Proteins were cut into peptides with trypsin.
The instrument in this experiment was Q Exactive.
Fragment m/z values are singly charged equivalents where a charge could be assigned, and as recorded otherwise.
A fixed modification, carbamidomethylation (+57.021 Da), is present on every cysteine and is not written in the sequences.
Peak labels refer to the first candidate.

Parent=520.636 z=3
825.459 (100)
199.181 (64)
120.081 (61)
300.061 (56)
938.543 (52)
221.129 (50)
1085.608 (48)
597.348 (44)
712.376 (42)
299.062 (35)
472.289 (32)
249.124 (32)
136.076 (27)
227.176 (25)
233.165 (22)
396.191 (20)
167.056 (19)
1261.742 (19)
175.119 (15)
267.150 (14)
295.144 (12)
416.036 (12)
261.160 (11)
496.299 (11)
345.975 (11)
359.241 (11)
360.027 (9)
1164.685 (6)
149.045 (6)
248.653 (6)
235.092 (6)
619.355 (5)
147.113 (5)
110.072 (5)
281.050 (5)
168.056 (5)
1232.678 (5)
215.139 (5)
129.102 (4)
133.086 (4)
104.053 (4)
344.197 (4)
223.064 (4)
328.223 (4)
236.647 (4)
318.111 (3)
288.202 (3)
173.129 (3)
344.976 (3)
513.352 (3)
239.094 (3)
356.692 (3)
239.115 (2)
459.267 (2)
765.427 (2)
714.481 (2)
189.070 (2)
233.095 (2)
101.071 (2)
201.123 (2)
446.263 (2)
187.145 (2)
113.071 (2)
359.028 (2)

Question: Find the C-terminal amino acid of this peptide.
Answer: Arginine (R)

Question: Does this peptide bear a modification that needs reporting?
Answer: No, there is none to report.

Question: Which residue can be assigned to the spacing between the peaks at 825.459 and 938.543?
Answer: They sit 113.084 apart, and that matches leucine or isoleucine (L/I) (residue mass 113.084).

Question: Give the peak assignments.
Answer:
  825.459 y7
  199.181 a2
  120.081 immonium F
  938.543 y8
  221.129 int TF-CO
  1085.608 y9
  597.348 y5
  712.376 y6
  249.124 int TF
  227.176 b2
  233.165 int FI-CO
  396.191 int TFF
  175.119 y1
  267.150 int FF-CO
  295.144 int FF
  261.160 int FI
  496.299 y4
  359.241 y3
  248.653 y4++
  110.072 immonium H
  1232.678 y10
  215.139 int LT
  328.223 b3
  288.202 y2
  356.692 y6++
  239.115 int TH
  187.145 int LT-CO

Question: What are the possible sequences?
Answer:
1) LLTFFILDTHALR (99%)

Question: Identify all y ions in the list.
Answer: y1, y2, y3, y4, y5, y6, y7, y8, y9 and y10.

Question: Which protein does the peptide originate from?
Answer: Paraflagellar rod component (Tb10.6k15.0810, Q38A18), residues 161 to 173.

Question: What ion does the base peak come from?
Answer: The peak at m/z 825.459 is y7: the last 7 residues (LDTHALR), charge 1+.